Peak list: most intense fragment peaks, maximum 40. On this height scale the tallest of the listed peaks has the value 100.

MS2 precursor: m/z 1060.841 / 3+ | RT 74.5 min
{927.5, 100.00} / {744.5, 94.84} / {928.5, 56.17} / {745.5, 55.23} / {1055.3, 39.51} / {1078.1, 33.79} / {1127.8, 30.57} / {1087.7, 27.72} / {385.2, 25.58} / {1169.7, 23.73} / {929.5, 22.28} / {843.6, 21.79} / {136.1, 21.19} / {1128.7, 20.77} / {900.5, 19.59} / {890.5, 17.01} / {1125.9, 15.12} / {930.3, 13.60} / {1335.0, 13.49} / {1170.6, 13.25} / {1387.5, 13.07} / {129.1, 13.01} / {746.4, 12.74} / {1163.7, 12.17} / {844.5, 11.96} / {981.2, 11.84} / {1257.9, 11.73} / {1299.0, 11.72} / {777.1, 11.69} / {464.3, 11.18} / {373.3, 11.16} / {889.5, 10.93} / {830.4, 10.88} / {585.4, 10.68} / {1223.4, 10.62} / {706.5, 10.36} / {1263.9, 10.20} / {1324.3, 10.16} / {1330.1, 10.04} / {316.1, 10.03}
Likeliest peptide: ISRVEAEDLGVYYCFQGSHVPYTFGGGTK
Match probability: 90%
PTMs: none
Cleavages seen: 9 of 28
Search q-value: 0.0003
Order not shown by the fragments: I1-E5, A6-D8, L9-V11, C14-S18, T23-K29
Peaks accounted for: y8 830.4, y9 927.5, y9 2+ 464.3, y11 1163.7, y16 2+ 843.6, y24 2+ 1299.0, b5 585.4, b8 900.5, b11 1169.7, b19 2+ 1078.1, b20 2+ 1127.8, b22 2+ 1257.9, y1-H2O 129.1, precursor-H2O 3+ 1055.3, immonium Y 136.1, y9 13C 928.5, b11 13C 1170.6

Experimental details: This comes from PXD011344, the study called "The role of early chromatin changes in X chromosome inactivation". Origin (species): Mus musculus. Experimental condition: strain: TX1072 female embryonic stem cell line or derived clone; material: embryonic stem cell nuclear extract; extract: anti-FLAG immunoprecipitation, on-bead digest. The protease used was trypsin. The measurements used Orbitrap Fusion as the mass spectrometer and HCD for fragmentation. Low-resolution MS/MS; allow 0.5 m/z on fragment masses.